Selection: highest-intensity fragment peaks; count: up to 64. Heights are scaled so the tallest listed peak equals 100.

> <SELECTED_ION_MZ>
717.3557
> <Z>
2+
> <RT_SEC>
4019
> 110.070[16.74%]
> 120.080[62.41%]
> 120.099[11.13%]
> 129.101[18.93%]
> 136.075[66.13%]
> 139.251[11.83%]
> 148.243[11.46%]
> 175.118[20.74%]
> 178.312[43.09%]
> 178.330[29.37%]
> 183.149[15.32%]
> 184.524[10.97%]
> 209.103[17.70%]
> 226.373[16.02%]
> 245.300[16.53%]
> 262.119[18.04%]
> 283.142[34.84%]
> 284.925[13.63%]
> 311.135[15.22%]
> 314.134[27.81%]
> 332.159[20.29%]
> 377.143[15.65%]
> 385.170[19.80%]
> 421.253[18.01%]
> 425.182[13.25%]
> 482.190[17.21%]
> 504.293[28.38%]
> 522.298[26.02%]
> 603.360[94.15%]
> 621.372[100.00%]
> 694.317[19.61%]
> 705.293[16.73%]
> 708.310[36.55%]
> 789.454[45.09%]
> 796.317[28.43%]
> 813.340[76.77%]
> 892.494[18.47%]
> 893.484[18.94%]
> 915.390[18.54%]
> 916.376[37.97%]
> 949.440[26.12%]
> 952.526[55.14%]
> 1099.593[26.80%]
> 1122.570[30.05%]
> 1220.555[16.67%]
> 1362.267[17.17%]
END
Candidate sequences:
* HAVITVPAYFNDS, very strong, 99%
Molecular formula: C66H96N16O20 | Theoretical neutral mass: 1432.6987 Da | Precursor mass error: -1.3 ppm | Cleavages seen: 7 of 12 | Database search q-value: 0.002 | Measured neutral mass: 1432.697 Da | Peptide ends: one end was not made by the enzyme | Order taken from the database: H1-A2, V3-I4, P7-A8, N11-S13
Explained peaks: 110.070 immonium H, 120.080 immonium F, 136.075 immonium Y, 209.103 b2, 262.119 int FN, 332.159 int PAY, 377.143 int FND, 421.253 b4, 425.182 int YFN, 482.190 y4, 504.293 b5-H2O, 522.298 b5, 603.360 b6-H2O, 621.372 b6, 789.454 b8, 796.317 y7-NH3, 813.340 y7, 952.526 b9, 1099.593 b10

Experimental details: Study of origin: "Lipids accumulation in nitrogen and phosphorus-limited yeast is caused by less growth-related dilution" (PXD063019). Species listed for the study: Yarrowia lipolytica and Rhodotorula toruloides. The sample: strain: IFO0880; material: cells; method: label-free data-dependent acquisition, Orbitrap Fusion Lumos. Peptides were produced with trypsin as the protease. Precursor fragmentation: HCD.